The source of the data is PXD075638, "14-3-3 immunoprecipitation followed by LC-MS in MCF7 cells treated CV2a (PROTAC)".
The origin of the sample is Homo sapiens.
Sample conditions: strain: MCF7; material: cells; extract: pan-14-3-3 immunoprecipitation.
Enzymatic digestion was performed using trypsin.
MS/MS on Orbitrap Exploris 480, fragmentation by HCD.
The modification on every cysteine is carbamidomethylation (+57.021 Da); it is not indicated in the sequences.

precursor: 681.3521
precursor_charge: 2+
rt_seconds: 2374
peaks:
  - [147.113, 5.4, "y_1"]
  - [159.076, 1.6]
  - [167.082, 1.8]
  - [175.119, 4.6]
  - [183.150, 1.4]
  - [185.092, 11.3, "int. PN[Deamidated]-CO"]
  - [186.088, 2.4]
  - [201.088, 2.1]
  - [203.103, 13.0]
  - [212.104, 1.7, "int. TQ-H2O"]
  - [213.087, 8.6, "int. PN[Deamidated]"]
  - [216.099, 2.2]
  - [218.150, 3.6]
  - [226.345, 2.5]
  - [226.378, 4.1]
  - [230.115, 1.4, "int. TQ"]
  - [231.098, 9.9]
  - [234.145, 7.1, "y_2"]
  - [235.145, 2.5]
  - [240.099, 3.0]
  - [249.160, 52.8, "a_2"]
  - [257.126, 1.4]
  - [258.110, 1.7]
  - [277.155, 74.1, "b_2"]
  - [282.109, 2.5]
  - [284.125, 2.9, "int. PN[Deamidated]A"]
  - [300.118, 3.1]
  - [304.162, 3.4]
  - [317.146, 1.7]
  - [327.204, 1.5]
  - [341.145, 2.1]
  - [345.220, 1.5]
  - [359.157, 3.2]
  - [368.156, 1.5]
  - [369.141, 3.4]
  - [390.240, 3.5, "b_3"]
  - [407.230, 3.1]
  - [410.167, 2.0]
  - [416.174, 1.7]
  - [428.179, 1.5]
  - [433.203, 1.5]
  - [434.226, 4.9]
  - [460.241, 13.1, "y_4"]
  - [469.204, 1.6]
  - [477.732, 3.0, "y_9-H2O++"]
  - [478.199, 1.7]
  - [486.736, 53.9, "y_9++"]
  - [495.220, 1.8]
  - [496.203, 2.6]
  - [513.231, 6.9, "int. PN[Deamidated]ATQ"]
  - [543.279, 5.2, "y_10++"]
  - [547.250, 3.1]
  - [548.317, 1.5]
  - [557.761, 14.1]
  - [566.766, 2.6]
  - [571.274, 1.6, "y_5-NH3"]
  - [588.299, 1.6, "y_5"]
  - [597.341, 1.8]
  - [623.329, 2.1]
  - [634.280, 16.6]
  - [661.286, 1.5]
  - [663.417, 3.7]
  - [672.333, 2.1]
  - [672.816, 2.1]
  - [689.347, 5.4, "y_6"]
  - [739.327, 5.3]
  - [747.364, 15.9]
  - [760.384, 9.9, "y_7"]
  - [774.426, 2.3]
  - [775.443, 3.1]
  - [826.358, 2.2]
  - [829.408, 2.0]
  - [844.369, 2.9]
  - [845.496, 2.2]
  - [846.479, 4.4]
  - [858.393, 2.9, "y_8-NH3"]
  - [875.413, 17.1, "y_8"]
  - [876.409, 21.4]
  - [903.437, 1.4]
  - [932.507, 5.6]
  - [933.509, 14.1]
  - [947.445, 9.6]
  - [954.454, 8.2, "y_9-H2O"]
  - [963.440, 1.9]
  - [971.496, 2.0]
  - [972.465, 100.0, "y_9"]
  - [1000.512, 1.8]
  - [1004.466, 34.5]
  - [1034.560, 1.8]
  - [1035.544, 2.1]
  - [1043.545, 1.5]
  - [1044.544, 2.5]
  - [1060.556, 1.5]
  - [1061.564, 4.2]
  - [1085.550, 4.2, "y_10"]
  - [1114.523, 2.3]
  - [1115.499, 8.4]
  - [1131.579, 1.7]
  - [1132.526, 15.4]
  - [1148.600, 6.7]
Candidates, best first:
  YLIPN[Deamidated]ATQPESK (0.99)
Mass error: +1.6 ppm
Explained intensity: 54%
Cleavages seen: 9 of 11
Protein match: 14-3-3 protein beta/alpha (YWHAB, P31946)
Residues: 106-117
Measured neutral mass: 1360.690 Da
Residues whose order the peaks leave open: Y1-L2, P9-E10